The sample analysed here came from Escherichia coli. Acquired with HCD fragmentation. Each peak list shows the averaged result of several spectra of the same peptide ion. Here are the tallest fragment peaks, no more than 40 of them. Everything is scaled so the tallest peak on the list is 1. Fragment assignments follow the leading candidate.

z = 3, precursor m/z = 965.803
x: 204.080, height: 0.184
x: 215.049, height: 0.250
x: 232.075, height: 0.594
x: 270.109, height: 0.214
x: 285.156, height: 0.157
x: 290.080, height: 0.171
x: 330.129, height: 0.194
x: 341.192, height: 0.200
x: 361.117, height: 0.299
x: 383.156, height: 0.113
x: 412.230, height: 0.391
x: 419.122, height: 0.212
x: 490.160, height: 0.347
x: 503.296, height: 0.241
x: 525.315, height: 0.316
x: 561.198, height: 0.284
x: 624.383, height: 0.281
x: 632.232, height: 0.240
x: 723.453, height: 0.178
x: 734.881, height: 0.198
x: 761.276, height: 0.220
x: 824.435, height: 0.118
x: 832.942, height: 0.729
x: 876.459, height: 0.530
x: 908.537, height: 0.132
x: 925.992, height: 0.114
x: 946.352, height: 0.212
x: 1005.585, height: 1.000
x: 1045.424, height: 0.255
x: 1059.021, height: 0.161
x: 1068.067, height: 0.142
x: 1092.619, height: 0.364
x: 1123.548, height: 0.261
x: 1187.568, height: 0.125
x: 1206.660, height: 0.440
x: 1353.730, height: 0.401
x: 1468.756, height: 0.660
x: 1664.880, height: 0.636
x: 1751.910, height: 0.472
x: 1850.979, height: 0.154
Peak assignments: {"y(3)": 341.19, "y(4)": 412.23, "y(5)": 525.32, "y(6)": 624.38, "y(7)": 723.45, "y(9)": 908.54, "y(10)": 1005.59, "y(10)++": 503.30, "y(11)": 1092.62, "y(12)": 1206.66, "y(13)": 1353.73, "y(14)": 1468.76, "y(14)++": 734.88, "y(16)": 1664.88, "y(16)++": 832.94, "y(17)": 1751.91, "y(17)++": 876.46, "y(18)": 1850.98, "y(18)++": 925.99, "y(21)++": 1068.07, "b(2)": 232.08, "b(3)": 361.12, "b(4)": 490.16, "b(5)": 561.20, "b(6)": 632.23, "b(7)": 761.28, "b(9)": 946.35, "b(10)": 1045.42, "y(16)-NH3++": 824.44, "a(2)": 204.08, "GQV internal": 285.16, "C(cam)E internal": 290.08, "EEA internal": 330.13, "C(cam)EE internal": 419.12}
First choice: AC(cam)EEAAEGQVVSPVN(deam)FNSPGQVVIAGHK - 0.98
PTMs: carbamidomethylation on C2 and deamidation on N15
Explained intensity: 91%
Bond coverage: 21 of 27
Source protein: Malonyl CoA-acyl carrier protein transacylase (fabD, P0AAI9)
Taxon: Escherichia coli